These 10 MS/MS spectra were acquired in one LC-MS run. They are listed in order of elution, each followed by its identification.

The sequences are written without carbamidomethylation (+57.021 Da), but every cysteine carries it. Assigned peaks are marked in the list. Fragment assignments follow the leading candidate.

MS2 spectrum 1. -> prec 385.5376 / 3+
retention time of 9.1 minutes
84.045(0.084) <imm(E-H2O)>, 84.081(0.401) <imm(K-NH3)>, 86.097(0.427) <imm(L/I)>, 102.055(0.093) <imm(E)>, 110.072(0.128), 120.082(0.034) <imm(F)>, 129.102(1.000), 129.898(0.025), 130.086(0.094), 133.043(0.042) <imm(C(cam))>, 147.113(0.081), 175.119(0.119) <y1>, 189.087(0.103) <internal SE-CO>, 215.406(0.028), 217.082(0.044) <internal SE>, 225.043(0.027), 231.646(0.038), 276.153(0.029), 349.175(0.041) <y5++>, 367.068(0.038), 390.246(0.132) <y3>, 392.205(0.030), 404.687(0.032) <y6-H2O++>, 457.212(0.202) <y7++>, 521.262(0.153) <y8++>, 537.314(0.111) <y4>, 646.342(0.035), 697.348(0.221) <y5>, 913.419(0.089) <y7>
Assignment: LKSECFSKR
Conf.: 99%
PTMs: only the fixed ones
Protein: Attractin (ATRN, O75882)

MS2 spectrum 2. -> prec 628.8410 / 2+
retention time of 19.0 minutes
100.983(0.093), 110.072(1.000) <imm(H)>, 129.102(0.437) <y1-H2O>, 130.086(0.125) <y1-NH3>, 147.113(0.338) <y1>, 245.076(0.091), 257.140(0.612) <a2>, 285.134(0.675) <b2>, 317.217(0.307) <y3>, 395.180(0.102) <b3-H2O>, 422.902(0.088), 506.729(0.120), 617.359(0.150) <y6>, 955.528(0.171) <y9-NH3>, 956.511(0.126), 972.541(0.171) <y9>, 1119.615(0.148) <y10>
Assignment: HFQNLGKDGLK
Conf.: 99%
PTMs: none
Protein: Afamin (AFM, P43652)

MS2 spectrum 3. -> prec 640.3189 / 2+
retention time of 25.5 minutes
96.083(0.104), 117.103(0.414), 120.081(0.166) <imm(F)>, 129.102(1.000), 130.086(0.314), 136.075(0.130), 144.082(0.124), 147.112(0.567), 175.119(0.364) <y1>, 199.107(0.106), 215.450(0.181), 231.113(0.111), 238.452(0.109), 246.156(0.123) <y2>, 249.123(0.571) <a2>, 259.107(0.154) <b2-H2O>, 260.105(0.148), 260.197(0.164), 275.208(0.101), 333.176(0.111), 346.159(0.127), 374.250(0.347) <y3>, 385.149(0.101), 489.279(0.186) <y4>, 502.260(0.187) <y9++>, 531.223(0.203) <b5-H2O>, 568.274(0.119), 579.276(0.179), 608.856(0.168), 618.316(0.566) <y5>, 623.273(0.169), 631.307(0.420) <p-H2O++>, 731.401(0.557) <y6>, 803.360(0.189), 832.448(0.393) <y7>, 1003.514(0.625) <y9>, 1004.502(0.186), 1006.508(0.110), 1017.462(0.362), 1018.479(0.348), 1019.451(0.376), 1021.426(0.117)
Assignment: EFGNTLEDKAR
Conf.: 99%
PTMs: none
Protein: Apolipoprotein C-I (APOC1, P02654)

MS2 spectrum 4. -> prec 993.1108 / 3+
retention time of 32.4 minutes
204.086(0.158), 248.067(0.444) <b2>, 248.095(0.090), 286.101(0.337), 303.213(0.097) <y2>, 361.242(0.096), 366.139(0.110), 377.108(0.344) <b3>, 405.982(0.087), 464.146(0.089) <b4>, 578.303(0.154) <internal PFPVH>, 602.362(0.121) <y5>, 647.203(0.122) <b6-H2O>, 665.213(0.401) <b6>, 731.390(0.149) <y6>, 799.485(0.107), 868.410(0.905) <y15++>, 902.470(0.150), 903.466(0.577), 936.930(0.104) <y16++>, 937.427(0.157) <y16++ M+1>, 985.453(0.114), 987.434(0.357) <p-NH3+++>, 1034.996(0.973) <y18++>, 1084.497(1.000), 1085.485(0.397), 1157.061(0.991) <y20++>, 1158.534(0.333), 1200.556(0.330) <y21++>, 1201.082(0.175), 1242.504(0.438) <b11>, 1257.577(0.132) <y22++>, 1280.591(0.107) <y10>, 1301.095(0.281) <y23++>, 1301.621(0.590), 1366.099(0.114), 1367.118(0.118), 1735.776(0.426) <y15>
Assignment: SCESNSPFPVHPGTAECCTKEGLERK
Conf.: 90%
PTMs: only the fixed ones
Protein: Vitamin D-binding protein (GC, P02774)

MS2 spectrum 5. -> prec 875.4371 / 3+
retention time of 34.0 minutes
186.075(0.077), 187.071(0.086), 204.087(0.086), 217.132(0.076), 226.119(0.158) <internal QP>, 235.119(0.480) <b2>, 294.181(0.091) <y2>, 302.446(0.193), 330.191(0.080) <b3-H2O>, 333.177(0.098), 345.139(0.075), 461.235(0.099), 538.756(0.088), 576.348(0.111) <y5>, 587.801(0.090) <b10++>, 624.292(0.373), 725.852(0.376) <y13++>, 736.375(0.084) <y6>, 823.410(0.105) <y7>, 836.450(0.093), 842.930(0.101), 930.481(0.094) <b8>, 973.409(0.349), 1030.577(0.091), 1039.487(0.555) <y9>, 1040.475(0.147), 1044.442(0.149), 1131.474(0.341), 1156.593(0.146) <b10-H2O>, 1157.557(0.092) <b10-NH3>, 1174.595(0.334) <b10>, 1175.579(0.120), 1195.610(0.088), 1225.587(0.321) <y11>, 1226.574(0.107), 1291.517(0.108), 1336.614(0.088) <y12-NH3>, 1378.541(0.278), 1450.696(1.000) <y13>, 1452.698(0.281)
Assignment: HPLKPDNQPFPQSVSESCPGKFK
Conf.: 90%
PTMs: only the fixed ones
Protein: Histidine-rich glycoprotein (HRG, P04196)
Apparently also in the isolation window: ADGESCSASMMYQEGK (2+), giving b2 187.071, y3 333.177, y4 461.235, y8 973.409, y9 1044.442, y10 1131.474, y11 1291.517, y12 1378.541

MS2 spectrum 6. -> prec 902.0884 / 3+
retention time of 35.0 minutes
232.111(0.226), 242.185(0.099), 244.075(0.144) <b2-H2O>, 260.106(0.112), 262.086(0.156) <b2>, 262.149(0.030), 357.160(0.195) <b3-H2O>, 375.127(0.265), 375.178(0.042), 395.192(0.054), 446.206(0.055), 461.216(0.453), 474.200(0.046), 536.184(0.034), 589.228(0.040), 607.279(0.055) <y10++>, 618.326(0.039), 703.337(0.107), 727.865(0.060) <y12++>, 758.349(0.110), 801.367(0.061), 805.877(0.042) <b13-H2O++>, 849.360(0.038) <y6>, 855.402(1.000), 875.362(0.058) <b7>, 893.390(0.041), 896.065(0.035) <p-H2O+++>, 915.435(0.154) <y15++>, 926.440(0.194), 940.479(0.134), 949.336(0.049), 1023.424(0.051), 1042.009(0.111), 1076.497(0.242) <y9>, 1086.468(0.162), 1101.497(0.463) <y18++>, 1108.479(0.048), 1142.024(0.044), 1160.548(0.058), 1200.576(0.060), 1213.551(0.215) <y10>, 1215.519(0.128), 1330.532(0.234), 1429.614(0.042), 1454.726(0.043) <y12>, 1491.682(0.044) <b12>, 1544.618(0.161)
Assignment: CTLKPCDYPDIKHGGLYHENMR
Conf.: 90%
PTMs: only the fixed ones
Protein: Complement factor H (CFH, P08603)

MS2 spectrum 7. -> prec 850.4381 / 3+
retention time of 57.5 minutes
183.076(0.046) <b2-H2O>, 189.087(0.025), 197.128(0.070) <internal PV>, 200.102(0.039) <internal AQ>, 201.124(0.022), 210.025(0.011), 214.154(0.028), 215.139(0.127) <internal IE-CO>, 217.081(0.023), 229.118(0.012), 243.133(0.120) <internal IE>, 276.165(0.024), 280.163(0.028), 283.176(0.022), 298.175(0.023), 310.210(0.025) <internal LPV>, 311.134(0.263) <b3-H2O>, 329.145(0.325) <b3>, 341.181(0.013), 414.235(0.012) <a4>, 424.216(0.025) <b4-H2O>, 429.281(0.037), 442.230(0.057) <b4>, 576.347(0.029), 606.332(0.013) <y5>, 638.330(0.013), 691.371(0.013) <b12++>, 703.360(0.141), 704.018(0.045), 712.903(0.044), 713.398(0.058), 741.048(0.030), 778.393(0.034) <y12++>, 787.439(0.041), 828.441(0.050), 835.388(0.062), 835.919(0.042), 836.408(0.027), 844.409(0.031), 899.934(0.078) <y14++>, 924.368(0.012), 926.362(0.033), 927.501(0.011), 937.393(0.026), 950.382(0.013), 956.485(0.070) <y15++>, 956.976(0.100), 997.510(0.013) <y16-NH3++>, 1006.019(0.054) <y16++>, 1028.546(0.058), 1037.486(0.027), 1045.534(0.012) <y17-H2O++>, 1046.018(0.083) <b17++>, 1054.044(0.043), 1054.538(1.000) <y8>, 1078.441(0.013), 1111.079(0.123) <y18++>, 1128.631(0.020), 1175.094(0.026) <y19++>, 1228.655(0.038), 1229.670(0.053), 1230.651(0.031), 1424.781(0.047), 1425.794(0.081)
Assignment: EAQLPVIENKVCNRYEFLNGR
Conf.: 99%
PTMs: only the fixed ones
Protein: Plasminogen (PLG, P00747)

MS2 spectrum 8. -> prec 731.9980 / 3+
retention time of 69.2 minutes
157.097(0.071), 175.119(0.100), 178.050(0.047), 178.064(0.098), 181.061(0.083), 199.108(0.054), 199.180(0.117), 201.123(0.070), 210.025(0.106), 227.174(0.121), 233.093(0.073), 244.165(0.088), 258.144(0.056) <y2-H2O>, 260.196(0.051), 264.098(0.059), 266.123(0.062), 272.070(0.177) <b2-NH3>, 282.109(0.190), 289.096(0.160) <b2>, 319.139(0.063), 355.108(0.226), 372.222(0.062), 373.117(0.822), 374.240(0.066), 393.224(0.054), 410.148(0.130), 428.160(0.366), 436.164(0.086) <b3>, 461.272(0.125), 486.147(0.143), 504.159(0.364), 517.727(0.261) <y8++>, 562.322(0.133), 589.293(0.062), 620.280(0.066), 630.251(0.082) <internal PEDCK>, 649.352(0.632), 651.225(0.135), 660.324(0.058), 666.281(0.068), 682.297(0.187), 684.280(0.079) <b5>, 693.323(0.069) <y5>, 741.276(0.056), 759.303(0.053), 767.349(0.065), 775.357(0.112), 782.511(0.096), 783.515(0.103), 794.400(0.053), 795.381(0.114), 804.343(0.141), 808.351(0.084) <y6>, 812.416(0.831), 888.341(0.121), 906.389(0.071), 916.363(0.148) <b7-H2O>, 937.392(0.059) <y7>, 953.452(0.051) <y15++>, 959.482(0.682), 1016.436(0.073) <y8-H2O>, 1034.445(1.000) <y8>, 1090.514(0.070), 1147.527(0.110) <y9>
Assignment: CQFFTYSLLPEDCKEEK
Conf.: 99%
PTMs: only the fixed ones
Protein: Plasma kallikrein (KLKB1, P03952)

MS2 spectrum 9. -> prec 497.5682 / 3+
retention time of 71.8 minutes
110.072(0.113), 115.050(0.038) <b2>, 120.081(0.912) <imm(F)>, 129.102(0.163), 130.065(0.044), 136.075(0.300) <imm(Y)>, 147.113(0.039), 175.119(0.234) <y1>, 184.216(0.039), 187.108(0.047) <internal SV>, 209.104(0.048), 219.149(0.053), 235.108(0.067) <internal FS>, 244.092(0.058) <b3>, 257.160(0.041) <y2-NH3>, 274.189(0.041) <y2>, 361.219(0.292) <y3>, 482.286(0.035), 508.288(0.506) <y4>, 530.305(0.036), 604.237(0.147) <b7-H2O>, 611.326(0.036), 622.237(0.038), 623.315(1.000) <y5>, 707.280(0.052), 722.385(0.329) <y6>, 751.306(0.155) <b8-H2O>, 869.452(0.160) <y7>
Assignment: GGEGTGYFVDFSVR
Conf.: 99%
PTMs: none
Protein: Histidine-rich glycoprotein (HRG, P04196)

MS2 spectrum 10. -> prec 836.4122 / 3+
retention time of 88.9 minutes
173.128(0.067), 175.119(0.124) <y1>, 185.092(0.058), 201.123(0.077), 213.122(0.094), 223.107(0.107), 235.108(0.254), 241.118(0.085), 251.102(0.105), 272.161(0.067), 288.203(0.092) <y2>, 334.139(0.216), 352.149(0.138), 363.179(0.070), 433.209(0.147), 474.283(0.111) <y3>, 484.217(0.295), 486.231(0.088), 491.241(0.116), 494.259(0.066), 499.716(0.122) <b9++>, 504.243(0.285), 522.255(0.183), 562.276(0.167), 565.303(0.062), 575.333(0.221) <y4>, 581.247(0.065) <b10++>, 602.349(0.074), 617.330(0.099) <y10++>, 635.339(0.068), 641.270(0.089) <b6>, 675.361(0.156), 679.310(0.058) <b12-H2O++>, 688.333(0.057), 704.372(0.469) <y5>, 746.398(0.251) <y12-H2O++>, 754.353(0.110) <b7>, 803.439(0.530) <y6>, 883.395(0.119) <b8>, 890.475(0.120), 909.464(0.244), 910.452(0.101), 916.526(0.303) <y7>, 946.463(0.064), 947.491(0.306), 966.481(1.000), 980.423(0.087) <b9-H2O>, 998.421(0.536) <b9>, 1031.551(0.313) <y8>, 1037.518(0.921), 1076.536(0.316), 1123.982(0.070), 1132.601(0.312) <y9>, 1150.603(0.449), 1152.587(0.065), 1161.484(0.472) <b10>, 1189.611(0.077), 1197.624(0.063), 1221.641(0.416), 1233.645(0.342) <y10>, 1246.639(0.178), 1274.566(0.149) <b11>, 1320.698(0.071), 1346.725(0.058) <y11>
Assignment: M(+15.99)GDHLALEDYLTTDLVETWLR
Conf.: 99%
PTMs: oxidation on M1
Protein: Protein Z-dependent protease inhibitor (SERPINA10, Q9UK55)

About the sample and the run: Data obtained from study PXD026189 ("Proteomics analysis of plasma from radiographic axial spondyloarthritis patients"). Sample source (organism): Homo sapiens. Conditions of this sample: material: depleted plasma; time: baseline; treatment: none (pre-treatment); clinical group: axial spondyloarthritis, responder. Digestion: trypsin. The mass spectrometer used for acquisition was Q Exactive HF.